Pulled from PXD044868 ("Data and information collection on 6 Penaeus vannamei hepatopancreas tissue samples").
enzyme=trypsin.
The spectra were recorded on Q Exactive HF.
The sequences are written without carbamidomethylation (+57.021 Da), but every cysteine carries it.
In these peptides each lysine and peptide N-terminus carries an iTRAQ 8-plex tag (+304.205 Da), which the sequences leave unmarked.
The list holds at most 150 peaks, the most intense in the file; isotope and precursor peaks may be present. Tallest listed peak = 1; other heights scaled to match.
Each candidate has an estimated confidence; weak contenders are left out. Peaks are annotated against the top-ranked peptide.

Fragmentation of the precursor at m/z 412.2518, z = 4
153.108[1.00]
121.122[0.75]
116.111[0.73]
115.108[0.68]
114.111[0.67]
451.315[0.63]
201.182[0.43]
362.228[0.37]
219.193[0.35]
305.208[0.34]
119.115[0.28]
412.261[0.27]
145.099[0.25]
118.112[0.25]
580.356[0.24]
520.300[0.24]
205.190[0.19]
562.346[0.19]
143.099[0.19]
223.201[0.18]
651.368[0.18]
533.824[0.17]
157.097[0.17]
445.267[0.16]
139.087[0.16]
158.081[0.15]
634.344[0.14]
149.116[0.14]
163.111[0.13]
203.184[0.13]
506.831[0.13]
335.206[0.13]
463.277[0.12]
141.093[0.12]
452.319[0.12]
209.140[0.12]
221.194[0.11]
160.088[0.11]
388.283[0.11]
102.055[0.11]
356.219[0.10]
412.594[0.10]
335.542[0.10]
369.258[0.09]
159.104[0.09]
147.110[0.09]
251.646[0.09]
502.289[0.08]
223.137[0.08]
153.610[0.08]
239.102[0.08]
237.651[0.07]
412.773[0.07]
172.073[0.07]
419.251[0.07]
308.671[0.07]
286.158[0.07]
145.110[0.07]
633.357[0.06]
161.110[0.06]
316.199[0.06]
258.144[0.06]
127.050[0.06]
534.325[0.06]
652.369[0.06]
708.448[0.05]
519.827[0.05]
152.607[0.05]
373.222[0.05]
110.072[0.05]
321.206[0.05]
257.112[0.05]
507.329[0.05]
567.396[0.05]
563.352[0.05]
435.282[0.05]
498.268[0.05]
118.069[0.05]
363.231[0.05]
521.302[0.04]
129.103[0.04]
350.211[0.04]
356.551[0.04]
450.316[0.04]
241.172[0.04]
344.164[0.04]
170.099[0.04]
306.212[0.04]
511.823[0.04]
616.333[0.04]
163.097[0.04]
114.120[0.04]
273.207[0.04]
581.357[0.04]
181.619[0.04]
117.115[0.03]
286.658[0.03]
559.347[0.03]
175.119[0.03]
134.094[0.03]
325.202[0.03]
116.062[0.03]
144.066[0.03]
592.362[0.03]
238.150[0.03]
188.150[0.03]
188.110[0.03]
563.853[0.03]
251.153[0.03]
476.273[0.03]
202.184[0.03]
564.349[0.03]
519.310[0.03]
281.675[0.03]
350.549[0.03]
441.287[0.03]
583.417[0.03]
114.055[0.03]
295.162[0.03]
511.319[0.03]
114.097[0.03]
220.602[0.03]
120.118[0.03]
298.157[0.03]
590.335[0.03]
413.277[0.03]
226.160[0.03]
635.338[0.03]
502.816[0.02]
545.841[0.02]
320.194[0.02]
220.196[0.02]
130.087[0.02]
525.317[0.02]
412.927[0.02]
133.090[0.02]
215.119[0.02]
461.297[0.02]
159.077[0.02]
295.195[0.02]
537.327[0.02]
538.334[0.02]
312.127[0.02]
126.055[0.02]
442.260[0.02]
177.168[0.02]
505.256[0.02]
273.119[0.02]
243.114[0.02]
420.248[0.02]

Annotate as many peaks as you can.
y1 451.315, y1²⁺ 226.160, y2 580.356, y3²⁺ 506.831, y5²⁺ 592.362, b1 362.228, b2 463.277, b3 520.300, b4 634.344, b5²⁺ 533.824, y2-H2O 562.346, y2-H2O²⁺ 281.675, b2-H2O 445.267, b3-H2O 502.289, b4-H2O 616.333, a2 435.282, internal TGN 273.119, E immonium 102.055, tag ion 305.208, tag reporter 114.111, tag reporter 114.120, tag reporter 115.108, tag reporter 116.111, tag reporter 117.115, tag reporter 118.112, tag reporter 119.115, tag reporter 120.118, tag reporter 121.122, tag ion iso1 306.212, b1 iso1 363.231, y1 iso1 452.319, y3²⁺ iso1 507.329, b3 iso1 521.302, b5²⁺ iso1 534.325, y2-H2O iso1 563.352, y2 iso1 581.357

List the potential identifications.
* GTGNKEK - 90%

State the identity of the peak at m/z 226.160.
Identity of m/z 226.160: y1²⁺ - the last residue (K), charge 2+.